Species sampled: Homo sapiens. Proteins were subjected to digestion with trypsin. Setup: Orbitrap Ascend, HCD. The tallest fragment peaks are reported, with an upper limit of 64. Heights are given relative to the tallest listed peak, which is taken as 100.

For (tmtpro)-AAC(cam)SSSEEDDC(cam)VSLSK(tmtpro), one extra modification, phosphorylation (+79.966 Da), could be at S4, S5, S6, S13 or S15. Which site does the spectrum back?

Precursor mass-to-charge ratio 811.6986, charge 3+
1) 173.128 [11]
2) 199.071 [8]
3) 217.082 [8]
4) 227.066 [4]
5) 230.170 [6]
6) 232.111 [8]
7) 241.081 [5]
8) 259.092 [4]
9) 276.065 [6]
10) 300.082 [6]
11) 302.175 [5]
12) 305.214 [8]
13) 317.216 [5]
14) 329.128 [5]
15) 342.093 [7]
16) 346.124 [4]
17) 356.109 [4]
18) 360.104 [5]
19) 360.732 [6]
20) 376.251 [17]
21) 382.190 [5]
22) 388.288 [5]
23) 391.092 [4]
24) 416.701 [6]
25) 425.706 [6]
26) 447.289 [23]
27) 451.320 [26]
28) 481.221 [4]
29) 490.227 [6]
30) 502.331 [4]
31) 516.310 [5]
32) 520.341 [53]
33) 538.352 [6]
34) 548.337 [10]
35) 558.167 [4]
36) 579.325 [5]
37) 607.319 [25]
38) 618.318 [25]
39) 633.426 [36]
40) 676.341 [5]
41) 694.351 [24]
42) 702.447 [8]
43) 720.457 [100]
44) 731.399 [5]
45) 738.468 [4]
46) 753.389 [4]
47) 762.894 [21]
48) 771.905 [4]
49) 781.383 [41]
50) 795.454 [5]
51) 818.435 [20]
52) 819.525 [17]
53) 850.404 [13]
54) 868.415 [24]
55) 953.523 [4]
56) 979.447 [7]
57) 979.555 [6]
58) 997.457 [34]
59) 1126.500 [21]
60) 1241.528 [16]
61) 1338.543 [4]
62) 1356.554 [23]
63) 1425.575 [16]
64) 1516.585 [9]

Result: site S15, (tmtpro)-AAC(cam)SSSEEDDC(cam)VSLS(ph)K(tmtpro). On the basis of y2 at 618.318 and y3 at 731.399, the site that fits is S15, not S13. Supporting ion data: y2 at 618.318, b6 at 868.415 and b7 at 997.457. Fit: S15, not S6. It is S15, and not S5, that fits y2 at 618.318, b5 at 781.383 and b7 at 997.457.

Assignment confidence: 99%
Peak identities:
ion	m/z
y4-98	720.457
y2-98	520.341
b5	781.383
y3-98	633.426
b7	997.457
y1	451.320
y2	618.318
b3	607.319
b4	694.351
b6	868.415
b2	447.289
b10	1356.554
b8	1126.500
y4	818.435
b1	376.251
y5-98	819.525
b9	1241.528
b6-18	850.404
b11	1516.585
int SE-18	199.071
whole tag	305.214
int SE	217.082
b7-18	979.447
int EDD-18	342.093
y4-98^2	360.732
int DC(cam)	276.065
y6-98	979.555
a3	579.325
y3	731.399
b4-18	676.341
int EDD	360.104
int EE-18	241.081
y3-98^2	317.216
int EE	259.092
int SEE	346.124
b10-18	1338.543
int DDC(cam)	391.092
a5	753.389